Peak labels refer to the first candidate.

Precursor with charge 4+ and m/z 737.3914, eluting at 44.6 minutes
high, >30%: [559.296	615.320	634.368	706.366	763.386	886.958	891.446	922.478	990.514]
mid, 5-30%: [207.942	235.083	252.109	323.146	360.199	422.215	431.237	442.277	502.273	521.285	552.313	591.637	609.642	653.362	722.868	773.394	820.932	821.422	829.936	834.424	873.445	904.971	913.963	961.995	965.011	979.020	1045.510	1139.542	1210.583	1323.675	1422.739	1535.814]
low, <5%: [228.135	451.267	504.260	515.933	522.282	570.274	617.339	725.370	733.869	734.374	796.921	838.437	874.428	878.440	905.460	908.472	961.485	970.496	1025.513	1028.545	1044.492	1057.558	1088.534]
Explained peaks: int IN 228.14, b2-NH3 235.08, b2 252.11, b3 323.15, y3 360.20, b4 422.22, y4 431.24, y5 502.27, b5-NH3 504.26, b14 3+ 515.93, b5 521.29, y6 559.30, b16 3+ 591.64, b17 3+ 615.32, b6-NH3 617.34, b6 634.37, y7 706.37, b13 2+ 722.87, y8 763.39, b14 2+ 773.39, b15-H2O 2+ 820.93, b15-NH3 2+ 821.42, b15 2+ 829.94, y9 834.42, b16-NH3 2+ 878.44, b16 2+ 886.96, y10 891.45, b17-NH3 2+ 913.96, b17 2+ 922.48, b18-NH3 2+ 970.50, b18 2+ 979.02, y11 990.51, b19 2+ 1028.55
Candidate sequences: {"NHAVVLPDANREQTINALVGAGFGAAGQR": "favoured, 65%", "NHAVVLPDANREQTLNALVGAGFGAAGQR": "outside chance, 30%"}
Neutral mass: 2945.536 Da

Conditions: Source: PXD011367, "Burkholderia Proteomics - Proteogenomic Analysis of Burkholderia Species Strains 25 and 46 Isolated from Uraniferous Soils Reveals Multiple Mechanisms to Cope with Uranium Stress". Origin (species): Burkholderia sp. H5.7(2011). Recorded for this sample: strain: SRS-46; genome: SAMN08567954; material: cells; treatment: untreated (no uranium); dose: 0 µM uranium; time: 1 day; medium: 4 M medium with 0.04% yeast extract. Digestion was done with trypsin. Recorded on Q Exactive.